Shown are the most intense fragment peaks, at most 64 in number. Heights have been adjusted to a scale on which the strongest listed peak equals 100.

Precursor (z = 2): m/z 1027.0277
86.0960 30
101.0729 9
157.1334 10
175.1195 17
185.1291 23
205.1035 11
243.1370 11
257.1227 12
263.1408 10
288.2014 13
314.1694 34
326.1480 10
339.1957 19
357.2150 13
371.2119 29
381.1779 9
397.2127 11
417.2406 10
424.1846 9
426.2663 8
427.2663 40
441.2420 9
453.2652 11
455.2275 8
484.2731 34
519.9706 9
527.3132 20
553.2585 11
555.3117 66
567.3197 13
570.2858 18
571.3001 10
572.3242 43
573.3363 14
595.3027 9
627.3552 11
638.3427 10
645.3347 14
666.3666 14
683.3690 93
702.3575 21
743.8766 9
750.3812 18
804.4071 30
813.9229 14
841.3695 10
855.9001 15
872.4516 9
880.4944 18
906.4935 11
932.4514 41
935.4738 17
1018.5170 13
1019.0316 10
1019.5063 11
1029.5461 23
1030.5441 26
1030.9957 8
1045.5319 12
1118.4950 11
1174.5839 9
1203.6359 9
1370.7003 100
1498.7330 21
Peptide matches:
#1 ALELGAQPVEIETGPMELR 0.99
Chemical formula: C89H149N23O30S
Theoretical neutral mass: 2052.0561 Da
Precursor mass error: -7.4 ppm
Share of listed intensity explained: 50%
Cleavages seen: 14 of 18
From protein: 4-hydroxyphenylpyruvate dioxygenase (hpd, Q88HC7)
Position in protein: 95-113
Peak labels:
175.1195	y1
288.2014	y2
417.2406	y3
645.3347	y5
702.3575	y6
932.4514	y8
1045.5319	y9
1174.5839	y10
1370.7003	y12
1498.7330	y13
813.9229	y15++
185.1291	b2
314.1694	b3
484.2731	b5
555.3117	b6
683.3690	b7
157.1334	a2
527.3132	a6
1018.5170	precursor-NH3++
257.1227	int GAQ
86.0960	imm L/I

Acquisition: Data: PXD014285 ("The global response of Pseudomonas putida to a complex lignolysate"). Species of origin: Pseudomonas putida KT2440. Experimental condition: strain: KT2440; material: cell pellet; time: 10 hours. The proteins were cleaved with trypsin. These spectra were measured on 6550 iFunnel Q-TOF LC/MS.